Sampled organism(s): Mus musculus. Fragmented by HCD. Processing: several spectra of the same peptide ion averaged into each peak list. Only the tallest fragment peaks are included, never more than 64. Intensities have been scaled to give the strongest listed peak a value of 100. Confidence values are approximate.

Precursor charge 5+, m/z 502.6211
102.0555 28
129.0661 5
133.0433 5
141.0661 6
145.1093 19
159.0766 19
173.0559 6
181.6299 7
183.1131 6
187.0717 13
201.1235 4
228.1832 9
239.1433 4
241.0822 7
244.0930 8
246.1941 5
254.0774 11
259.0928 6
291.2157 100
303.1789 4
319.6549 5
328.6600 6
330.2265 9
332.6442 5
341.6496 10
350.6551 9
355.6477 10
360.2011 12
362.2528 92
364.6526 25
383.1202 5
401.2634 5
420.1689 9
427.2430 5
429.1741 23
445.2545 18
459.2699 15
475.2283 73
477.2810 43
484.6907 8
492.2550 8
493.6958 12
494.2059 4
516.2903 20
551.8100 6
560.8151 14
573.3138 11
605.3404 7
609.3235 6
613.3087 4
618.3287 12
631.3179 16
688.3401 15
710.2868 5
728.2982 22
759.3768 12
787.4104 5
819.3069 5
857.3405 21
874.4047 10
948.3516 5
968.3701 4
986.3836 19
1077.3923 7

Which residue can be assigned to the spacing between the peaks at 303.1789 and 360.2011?
With a residue mass of 57.0215, glycine (G) matches the gap of 57.0222.

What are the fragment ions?
291.2157 (y1 +K(+144.10)) | 362.2528 (y2 +A) | 181.6299 (y2²⁺) | 477.2810 (y3 +D) | 239.1433 (y3²⁺) | 605.3404 (y5 +GA) | 560.8151 (y9²⁺) | 618.3287 (y10²⁺ +D) | 303.1789 (b2 +(+144.10)-GT) | 360.2011 (b3 +G) | 475.2283 (b4 +D) | 459.2699 (y3-H2O) | 551.8100 (y9-H2O²⁺) | 609.3235 (y10-H2O²⁺) | 819.3069 (b7-H3PO4) | 948.3516 (b8-H3PO4) | 1077.3923 (b9-H3PO4) | 129.0661 (internal-GA) | 141.0661 (internal-TG-H2O) | 159.0766 (internal-TG) | 173.0559 (internal-GD) | 187.0717 (internal-AD) | 241.0822 (internal-EE-H2O) | 244.0930 (internal-ADG) | 259.0928 (internal-EE) | 330.2265 (internal-GK(+144.10)) | 401.2634 (internal-GK(+144.10)A) | 445.2545 (internal-DGK(+144.10)) | 516.2903 (internal-DGK(+144.10)A) | 102.0555 (immonium E) | 133.0433 (immonium C(cam)) | 145.1093 (whole tag)

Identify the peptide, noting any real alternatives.
(+144.10)-GTGDC(+57.02)S(+79.97)DEEVDGK(+144.10)ADGADAK(+144.10)
Match confidence: confident, 99%
Alternatives: -

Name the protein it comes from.
Myosin-9 (Myh9, Q8VDD5), residues 1938 to 1957.

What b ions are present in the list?
b2, b3 and b4.

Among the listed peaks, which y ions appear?
y1, y2, y3, y5, y9 and y10.